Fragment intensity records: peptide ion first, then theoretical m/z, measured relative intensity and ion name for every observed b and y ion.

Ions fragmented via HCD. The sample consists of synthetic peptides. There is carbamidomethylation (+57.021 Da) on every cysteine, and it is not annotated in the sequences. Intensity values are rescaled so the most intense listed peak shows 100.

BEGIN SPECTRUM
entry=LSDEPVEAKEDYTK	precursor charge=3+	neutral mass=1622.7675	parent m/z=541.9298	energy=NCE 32
147.113	12 y1
201.123	20 b2
248.160	9 y2
316.150	3 b3
411.224	11 y3
427.716	3 y7++
445.193	2 b4
492.238	3 y8++
526.251	5 y4
541.772	5 y9++
590.298	100 y10++
654.820	10 y11++
655.293	11 y5
712.333	20 y12++
755.849	43 y13++
783.388	6 y6
854.425	11 y7
983.468	14 y8
1082.536	5 y9
1179.589	11 y10
END SPECTRUM

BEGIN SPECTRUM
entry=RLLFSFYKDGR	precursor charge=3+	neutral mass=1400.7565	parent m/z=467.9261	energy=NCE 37
175.119	41 y1
232.140	100 y2
270.192	12 b2
309.192	4 b5++
319.666	4 y5++
347.167	42 y3
383.277	38 b3
475.262	57 y4
530.345	33 b4
617.377	54 b5
638.326	55 y5
764.445	26 b6
785.394	10 y6
872.426	10 y7
END SPECTRUM

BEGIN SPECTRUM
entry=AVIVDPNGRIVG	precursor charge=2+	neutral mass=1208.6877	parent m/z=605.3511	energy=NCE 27
171.113	39 b2
175.108	4 y2
284.197	64 b3
356.709	15 y7++
383.265	12 b4
414.222	7 y8++
461.759	3 b9++
463.756	2 y9++
498.292	10 b5
501.314	2 y5
518.301	4 b10++
520.298	12 y10++
567.835	2 b11++
615.357	3 y6
712.410	100 y7
827.437	59 y8
922.510	3 b9
926.505	43 y9
1035.595	6 b10
1039.589	16 y10
END SPECTRUM

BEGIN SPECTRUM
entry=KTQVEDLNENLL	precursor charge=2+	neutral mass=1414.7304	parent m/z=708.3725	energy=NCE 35
132.102	14 y1
230.150	13 b2
245.186	56 y2
358.208	21 b3
457.277	45 b4
464.740	5 b8++
529.262	29 b9++
586.320	41 b5
642.825	25 b11++
701.346	100 b6
814.430	84 b7
928.473	83 b8
1057.516	73 b9
1058.536	31 y9
1171.559	77 b10
1284.643	5 b11
END SPECTRUM

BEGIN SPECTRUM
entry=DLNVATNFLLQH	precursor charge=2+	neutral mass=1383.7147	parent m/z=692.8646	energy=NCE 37
156.077	69 y1
229.118	80 b2
284.135	25 y2
343.161	100 b3
386.211	2 y6++
397.219	42 y3
442.230	14 b4
510.303	18 y4
513.267	3 b5
657.372	9 y5
771.415	10 y6
872.462	14 y7
943.500	22 y8
1042.568	4 y9
1156.611	1 y10
END SPECTRUM

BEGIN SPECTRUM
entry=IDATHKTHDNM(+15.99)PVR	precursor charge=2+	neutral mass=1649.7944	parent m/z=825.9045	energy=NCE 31
175.119	22 y1
229.118	8 b2
300.155	10 b3
371.240	24 y3
401.203	5 b4
538.262	41 b5
557.277	5 y9++
625.807	45 y10++
632.318	44 y5
666.357	59 b6
676.330	18 y11++
711.849	100 y12++
747.345	19 y6
767.405	21 b7
769.362	13 y13++
884.404	29 y7
904.464	13 b8
985.452	76 y8
1019.490	38 b9
1113.547	34 y9
1250.606	8 y10
1280.569	6 b11
1476.690	4 b13
END SPECTRUM

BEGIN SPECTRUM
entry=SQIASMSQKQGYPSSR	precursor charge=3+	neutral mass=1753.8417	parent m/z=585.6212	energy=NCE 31
175.119	3 y1
216.098	100 b2
223.622	3 y4++
329.182	15 b3
349.183	1 y3
400.219	1 b4
446.236	52 y4
461.741	6 y8++
525.770	2 y9++
569.286	13 y10++
609.299	7 y5
618.292	2 b6
634.806	13 y11++
666.321	33 y6
678.322	44 y12++
705.324	11 b7
713.841	86 y13++
770.383	89 y14++
794.379	32 y7
922.474	16 y8
1050.533	6 y9
1137.565	8 y10
1355.637	1 y12
END SPECTRUM

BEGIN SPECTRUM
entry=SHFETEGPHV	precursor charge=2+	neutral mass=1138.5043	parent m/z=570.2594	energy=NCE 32
118.086	7 y1
225.098	100 b2
255.145	13 y2
352.198	11 y3
372.167	17 b3
409.219	18 y4
501.209	4 b4
511.720	9 b9++
526.743	21 y9++
538.262	3 y5
602.257	3 b5
639.310	9 y6
768.352	18 y7
788.321	8 b7
885.374	3 b8
915.421	61 y8
END SPECTRUM

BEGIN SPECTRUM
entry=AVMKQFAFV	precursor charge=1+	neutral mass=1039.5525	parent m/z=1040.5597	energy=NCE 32
118.086	3 y1
171.113	24 b2
265.155	10 y2
302.153	17 b3
430.248	23 b4
483.260	22 y4
558.307	100 b5
611.319	5 y5
705.375	56 b6
739.414	23 y6
776.412	45 b7
870.454	8 y7
923.481	23 b8
END SPECTRUM

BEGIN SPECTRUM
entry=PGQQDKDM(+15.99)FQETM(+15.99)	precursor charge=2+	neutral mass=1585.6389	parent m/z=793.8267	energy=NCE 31
155.081	7 b2
166.053	67 y1
267.101	100 y2
283.140	24 b3
396.144	11 y3
411.199	17 b4
524.202	9 y4
526.226	32 b5
596.259	11 b10++
654.321	16 b6
660.780	20 b11++
711.304	16 b12++
745.300	6 y12++
769.348	19 b7
916.383	10 b8
1061.428	6 y8
1063.451	14 b9
1191.510	16 b10
1304.513	5 y10
1320.552	15 b11
END SPECTRUM